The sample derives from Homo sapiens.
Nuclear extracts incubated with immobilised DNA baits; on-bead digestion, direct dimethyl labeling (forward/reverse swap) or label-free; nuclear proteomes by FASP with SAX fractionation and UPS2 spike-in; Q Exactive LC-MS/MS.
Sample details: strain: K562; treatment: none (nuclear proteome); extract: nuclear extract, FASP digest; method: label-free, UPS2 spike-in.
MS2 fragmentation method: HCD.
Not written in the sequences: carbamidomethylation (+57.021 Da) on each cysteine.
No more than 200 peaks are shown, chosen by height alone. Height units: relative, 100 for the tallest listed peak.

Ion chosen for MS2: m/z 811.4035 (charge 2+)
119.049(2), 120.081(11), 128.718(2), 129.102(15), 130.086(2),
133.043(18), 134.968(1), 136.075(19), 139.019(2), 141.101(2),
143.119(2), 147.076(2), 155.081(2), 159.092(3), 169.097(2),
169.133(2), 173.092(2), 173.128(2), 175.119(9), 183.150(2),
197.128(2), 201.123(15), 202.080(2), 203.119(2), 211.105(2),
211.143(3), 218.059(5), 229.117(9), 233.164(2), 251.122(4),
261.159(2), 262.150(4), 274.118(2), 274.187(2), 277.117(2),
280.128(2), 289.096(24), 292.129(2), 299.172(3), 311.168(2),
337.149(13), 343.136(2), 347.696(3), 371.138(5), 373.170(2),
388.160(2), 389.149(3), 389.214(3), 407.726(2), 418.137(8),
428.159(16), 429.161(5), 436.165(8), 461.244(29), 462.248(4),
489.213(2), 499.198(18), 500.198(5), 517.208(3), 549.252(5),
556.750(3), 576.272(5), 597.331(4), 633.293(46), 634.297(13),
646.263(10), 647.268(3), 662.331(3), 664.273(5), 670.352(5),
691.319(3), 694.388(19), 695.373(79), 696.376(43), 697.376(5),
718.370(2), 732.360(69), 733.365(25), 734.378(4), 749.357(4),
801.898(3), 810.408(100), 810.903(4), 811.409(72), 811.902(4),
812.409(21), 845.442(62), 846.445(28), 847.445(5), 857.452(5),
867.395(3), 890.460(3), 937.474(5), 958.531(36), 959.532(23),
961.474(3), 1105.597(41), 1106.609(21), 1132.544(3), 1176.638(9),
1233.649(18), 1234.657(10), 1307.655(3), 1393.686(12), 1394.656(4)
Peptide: EVCGAFLIVGDAQSR
Conf.: firm, 99%
Modifications: only the fixed ones | Calculated monoisotopic mass: 1620.7930 Da | Precursor error: -0.3 ppm | Backbone bonds with an ion: 12 of 14 | Protein's organism: Homo sapiens | Order taken from the database: E1-V2, A12-Q13
Fragment matches: [(175.119, "y1"), (262.150, "y2"), (461.244, "y4"), (576.272, "y5"), (633.293, "y6"), (732.360, "y7"), (845.442, "y8"), (958.531, "y9"), (1105.597, "y10"), (1176.638, "y11"), (1233.649, "y12"), (1393.686, "y13"), (229.117, "b2"), (389.149, "b3"), (517.208, "b5"), (664.273, "b6"), (211.105, "b2-H2O"), (371.138, "b3-H2O"), (428.159, "b4-H2O"), (499.198, "b5-H2O"), (646.263, "b6-H2O"), (201.123, "a2"), (489.213, "a5"), (218.059, "internal CG"), (233.164, "internal FL-CO"), (261.159, "internal FL"), (289.096, "internal CGA"), (389.214, "internal GAFL"), (436.165, "internal CGAF"), (120.081, "imm(F)"), (133.043, "imm(C(cam))"), (429.161, "b4-H2O isotope"), (462.248, "y4 isotope"), (500.198, "b5-H2O isotope"), (634.297, "y6 isotope"), (647.268, "b6-H2O isotope"), (733.365, "y7 isotope"), (846.445, "y8 isotope"), (847.445, "y8 2nd isotope"), (959.532, "y9 isotope"), (1106.609, "y10 isotope"), (1234.657, "y12 isotope")]